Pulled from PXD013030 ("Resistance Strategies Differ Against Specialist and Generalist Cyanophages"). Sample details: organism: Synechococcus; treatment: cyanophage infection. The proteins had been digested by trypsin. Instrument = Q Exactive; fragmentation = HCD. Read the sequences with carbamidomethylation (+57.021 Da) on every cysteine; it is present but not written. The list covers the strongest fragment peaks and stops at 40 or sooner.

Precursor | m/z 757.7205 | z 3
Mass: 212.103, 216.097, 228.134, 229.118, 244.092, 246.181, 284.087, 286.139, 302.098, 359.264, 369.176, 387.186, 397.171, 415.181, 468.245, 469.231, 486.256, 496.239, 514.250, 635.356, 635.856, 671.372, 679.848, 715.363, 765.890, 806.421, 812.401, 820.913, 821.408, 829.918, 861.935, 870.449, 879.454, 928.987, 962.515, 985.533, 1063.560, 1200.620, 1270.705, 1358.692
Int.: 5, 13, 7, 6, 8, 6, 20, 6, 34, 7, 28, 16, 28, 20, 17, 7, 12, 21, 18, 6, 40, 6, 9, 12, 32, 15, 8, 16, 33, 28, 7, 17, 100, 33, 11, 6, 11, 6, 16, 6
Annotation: 246.181 y2 +VK; 359.264 y3 +L; 806.421 y8; 962.515 y10 +GV; 1063.560 y11 +T; 1200.620 y12 +H; 1358.692 y14 +GT; 679.848 y14^2; 715.363 y15^2 +A; 765.890 y16^2 +T; 829.918 y17^2 +Q; 879.454 y18^2 +V; 928.987 y19^2 +V; 985.533 y20^2 +L; 302.098 b3 +EGD; 415.181 b4 +L; 514.250 b5 +V; 820.913 y17-H2O^2; 821.408 y17-NH3^2; 870.449 y18-H2O^2; 284.087 b3-H2O; 397.171 b4-H2O; 496.239 b5-H2O; 387.186 a4; 486.256 a5; 228.134 internal VQ; 229.118 internal DL; 286.139 internal GDL
Ranking:
#1 EGDLVVQTAGTHTGVSGSTDLVK (prob. 0.99)
Elemental formula: C95H159N27O37; Theoretical neutral mass: 2270.1390 Da; Share of listed intensity explained: 77%; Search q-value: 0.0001; Precursor neutral mass: 2270.140 Da